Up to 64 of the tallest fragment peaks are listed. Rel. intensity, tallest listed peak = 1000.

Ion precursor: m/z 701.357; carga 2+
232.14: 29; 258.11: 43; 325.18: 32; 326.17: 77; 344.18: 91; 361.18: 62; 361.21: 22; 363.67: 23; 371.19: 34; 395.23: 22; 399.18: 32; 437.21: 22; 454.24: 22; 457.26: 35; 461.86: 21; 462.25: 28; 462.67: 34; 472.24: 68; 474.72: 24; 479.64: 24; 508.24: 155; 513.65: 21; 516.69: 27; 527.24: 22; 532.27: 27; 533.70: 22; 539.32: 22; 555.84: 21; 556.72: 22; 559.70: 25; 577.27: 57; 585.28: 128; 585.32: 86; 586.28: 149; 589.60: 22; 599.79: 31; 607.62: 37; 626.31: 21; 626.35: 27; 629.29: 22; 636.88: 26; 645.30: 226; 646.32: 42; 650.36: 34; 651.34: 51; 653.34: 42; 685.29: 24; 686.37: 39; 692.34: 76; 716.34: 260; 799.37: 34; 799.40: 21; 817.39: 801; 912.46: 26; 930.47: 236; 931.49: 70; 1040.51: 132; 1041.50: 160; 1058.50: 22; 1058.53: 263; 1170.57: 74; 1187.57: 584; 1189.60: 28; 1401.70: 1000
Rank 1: TLEQITAHFEGR (0.99)
PTMs: none
Chemical formula: C61H96N18O20
Matched intensity: 78%
Backbone bonds with an ion: 9 of 11
Source protein: Solute carrier family 2, facilitated glucose transporter member 8 (SLC2A8, P58354)
Precursor neutral mass: 1400.699 Da
Annotated peaks:
232.14	y2+
258.11	int. EQ
326.17	b3-H2O+
344.18	b3+
361.18	y3+
472.24	b4+
508.24	y4+
585.28	y10-H2O++
585.32	b5+
645.30	y5+
686.37	b6+
692.34	p-H2O++
716.34	y6+
799.37	y7-H2O+
817.39	y7+
912.46	y8-H2O+
930.47	y8+
1040.51	y9-H2O+
1041.50	y9-NH3+
1058.53	y9+
1170.57	b10+
1187.57	y10+
1401.70	p+

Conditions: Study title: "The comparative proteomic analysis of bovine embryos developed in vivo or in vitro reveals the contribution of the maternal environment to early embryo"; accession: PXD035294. The material is from Bos taurus. Sample details: material: pool of 4 embryos; time: 8-12 cell stage. The digestion used trypsin. Instrument used: timsTOF.